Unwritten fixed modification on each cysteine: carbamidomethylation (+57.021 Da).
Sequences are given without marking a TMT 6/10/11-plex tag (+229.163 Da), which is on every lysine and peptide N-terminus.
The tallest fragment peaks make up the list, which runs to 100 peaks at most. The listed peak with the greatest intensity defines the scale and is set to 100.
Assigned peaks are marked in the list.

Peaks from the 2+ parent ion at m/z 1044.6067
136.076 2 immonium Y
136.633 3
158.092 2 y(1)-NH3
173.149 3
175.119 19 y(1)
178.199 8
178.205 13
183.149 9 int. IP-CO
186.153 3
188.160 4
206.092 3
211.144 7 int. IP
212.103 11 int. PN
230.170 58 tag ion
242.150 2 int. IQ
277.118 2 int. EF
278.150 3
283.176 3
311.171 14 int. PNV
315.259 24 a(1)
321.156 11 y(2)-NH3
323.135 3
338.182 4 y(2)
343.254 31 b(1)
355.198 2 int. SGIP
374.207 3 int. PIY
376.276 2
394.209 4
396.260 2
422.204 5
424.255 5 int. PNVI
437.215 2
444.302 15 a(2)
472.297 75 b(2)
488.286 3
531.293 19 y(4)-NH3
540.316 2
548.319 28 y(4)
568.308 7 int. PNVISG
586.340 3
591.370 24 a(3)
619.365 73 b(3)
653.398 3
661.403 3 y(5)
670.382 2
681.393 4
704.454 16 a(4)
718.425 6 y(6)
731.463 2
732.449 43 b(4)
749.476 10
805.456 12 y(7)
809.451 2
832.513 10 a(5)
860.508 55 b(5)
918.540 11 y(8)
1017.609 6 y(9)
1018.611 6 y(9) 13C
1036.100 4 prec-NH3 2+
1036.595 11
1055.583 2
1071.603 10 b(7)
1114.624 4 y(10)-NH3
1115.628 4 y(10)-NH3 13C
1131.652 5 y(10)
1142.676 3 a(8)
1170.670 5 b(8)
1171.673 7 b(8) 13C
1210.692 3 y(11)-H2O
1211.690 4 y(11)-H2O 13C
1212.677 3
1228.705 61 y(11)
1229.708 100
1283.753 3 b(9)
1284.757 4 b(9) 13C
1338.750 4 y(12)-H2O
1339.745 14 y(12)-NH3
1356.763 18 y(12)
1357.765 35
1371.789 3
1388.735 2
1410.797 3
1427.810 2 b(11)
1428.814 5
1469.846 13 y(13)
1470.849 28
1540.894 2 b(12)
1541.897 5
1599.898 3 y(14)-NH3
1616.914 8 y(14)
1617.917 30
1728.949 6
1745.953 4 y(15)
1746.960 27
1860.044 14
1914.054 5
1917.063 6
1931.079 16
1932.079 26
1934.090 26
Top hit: LEFIQPNVISGIPIYR
Estimated probability: 99%
Modifications: only the fixed ones | Elemental formula: C96[13C]4H159N22[15N]O25 | Theoretical neutral mass: 2087.1982 Da | Mass error: +0.3 ppm | Matched intensity: 64% | Bonds covered: 14 of 15 | Protein: 2-oxoisovalerate dehydrogenase subunit alpha, mitochondrial (Bckdha, P50136) | Location: 62-77 | Stretches of unproven order: P13-I14

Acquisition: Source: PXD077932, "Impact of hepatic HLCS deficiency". Sample: Mus musculus. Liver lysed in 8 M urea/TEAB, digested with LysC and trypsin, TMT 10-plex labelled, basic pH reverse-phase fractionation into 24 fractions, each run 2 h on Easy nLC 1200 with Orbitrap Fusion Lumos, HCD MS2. The sample: run type: fraction series; material: liver; genotype: Hlcs floxed; time: 24 h fasted; tmt mix: eGFP-injected control and iCre-injected Hlcs liver knockout; fraction: 12. Proteins were subjected to digestion with trypsin. Acquired on Orbitrap Fusion Lumos with HCD.